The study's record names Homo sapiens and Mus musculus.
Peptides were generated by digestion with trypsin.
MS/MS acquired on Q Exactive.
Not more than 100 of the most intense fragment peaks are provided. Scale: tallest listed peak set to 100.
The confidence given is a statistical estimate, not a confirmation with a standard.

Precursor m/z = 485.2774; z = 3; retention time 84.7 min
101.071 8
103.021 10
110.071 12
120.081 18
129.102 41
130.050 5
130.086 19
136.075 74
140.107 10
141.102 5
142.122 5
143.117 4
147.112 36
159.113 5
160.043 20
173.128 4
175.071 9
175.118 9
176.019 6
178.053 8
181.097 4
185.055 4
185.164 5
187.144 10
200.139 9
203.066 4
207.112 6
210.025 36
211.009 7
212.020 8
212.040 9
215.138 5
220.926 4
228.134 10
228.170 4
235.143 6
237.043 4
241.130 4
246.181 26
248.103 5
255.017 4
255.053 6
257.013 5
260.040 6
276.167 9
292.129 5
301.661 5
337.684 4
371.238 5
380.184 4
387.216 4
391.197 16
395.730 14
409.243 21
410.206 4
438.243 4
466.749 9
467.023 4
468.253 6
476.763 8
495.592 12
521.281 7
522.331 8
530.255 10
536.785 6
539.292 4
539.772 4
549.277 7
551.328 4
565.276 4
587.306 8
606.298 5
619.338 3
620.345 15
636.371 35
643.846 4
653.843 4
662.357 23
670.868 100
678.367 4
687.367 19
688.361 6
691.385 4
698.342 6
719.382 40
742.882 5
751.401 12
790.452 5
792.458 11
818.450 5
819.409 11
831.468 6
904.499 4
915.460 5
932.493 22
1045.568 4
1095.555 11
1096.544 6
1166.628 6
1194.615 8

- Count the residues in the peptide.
  Residues: 12.

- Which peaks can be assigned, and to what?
  147.11  y1 +K
246.18  y2 +V
409.24  y3 +Y
522.33  y4 +L
636.37  y5 +N
792.46  y7 +GV
620.35  y10(2+) +RYQ
670.87  y11(2+) +T
215.14  b2 +IT
371.24  b3 +R
662.36  b5 +YQ
719.38  b6 +G
818.45  b7 +V
932.49  b8 +N
466.75  b8(2+)
1045.57  b9 +L
129.10  y1-H2O
130.09  y1-NH3
228.17  y2-H2O
619.34  y5-NH3
915.46  b8-NH3
187.14  a2
691.39  a6
790.45  a7
904.50  a8
200.14  int. NL-CO
228.13  int. NL
292.13  int. YQ
391.20  int. NLY
549.28  int. TRYQ
101.07  immonium Q
136.08  immonium Y

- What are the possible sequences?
  ITRYQGVNLYVK (confidence 99%)

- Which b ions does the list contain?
  b2, b3, b5, b6, b7, b8 and b9.

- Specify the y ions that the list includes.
  y1, y2, y3, y4, y5, y7, y10 and y11.

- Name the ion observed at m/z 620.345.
  The ion observed at m/z 620.345 is y10(2+). It represents the last 10 residues (RYQGVNLYVK), charge 2+.